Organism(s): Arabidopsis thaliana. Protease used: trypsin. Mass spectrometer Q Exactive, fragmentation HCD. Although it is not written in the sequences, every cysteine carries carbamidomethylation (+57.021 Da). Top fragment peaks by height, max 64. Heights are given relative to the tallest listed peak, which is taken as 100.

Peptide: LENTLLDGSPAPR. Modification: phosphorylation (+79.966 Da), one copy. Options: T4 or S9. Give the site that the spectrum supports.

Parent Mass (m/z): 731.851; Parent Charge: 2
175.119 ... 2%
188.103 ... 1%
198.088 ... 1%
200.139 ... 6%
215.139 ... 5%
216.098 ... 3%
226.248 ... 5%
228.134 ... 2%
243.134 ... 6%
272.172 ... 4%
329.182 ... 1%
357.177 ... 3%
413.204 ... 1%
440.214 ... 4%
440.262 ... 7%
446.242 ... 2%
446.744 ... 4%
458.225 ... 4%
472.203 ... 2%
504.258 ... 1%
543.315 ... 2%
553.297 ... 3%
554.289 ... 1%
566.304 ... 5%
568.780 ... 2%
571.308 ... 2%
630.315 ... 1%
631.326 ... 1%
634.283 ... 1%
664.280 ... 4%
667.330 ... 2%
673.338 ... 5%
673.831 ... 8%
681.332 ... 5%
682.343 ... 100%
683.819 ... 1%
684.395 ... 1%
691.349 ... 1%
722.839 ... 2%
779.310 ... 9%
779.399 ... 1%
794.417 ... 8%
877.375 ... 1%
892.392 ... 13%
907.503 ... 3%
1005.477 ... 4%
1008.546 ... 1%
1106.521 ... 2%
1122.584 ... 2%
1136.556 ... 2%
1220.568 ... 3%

When tested against y7 at 779.310, y8 at 892.392 and y9 at 1005.477, the placement at S9 holds and the placement at T4 does not. The modification is located at S9, i.e. LENTLLDGS[+79.9663]PAPR.

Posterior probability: 99%
Assigned peaks:
  175.12 y1
  272.17 y2
  440.26 y4
  664.28 y6
  779.31 y7
  892.39 y8
  1005.48 y9
  1106.52 y10
  1220.57 y11
  243.13 b2
  357.18 b3
  458.23 b4
  571.31 b5
  684.40 b6
  566.30 y6-98
  681.33 y7-98
  794.42 y8-98
  907.50 y9-98
  1008.55 y10-98
  1122.58 y11-98
  440.21 b4-18
  553.30 b5-18
  215.14 a2
  329.18 a3
  543.32 a5
  722.84 p-18^2